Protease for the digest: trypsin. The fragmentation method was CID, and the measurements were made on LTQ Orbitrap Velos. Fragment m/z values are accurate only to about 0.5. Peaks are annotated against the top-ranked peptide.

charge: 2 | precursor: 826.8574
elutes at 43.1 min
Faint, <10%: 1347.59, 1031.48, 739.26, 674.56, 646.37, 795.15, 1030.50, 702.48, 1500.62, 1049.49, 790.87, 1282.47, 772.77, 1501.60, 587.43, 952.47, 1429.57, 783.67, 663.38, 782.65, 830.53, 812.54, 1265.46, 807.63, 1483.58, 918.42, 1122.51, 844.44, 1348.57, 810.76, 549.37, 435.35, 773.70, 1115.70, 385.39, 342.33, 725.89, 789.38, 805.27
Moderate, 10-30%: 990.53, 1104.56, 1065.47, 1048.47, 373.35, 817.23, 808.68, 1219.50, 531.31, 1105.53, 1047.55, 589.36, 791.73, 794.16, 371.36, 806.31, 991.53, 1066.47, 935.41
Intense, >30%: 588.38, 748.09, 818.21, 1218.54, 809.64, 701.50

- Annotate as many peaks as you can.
  371.36: y3, 588.38: y5, 701.50: y6, 830.53: y7, 990.53: y8, 1104.56: y9, 1218.54: y10, 1347.59: y11, 674.56: y11(2+), 748.09: y12(2+), 791.73: y13(2+), 435.35: b4, 549.37: b5, 663.38: b6, 952.47: b8, 1065.47: b9, 1122.51: b10, 1282.47: b11, 1429.57: b12, 1500.62: b13, 812.54: y7-H2O, 646.37: b6-NH3, 805.27: b7-H2O, 806.31: b7-NH3, 935.41: b8-NH3, 1047.55: b9-H2O, 1048.47: b9-NH3, 1265.46: b11-NH3, 1483.58: b13-NH3, 531.31: y4 or b5-H2O, 818.21: prec-H2O(2+), 589.36: y5 M+1, 702.48: y6 M+1, 991.53: y8 M+1, 1049.49: b9-NH3 M+1, 1066.47: b9 M+1, 1219.50: y10 M+1, 1348.57: y11 M+1, 1501.60: b13 M+1

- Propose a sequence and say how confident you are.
  #1 ASFENNC(+57.02)EIGC(+57.02)FAK(+6.02) (99%)

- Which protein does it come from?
  Eukaryotic translation initiation factor 6 (EIF6, P56537), residues 5 to 18.

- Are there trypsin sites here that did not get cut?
  The peptide contains none.

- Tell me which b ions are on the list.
  b4, b5, b6, b8, b9, b10, b11, b12 and b13.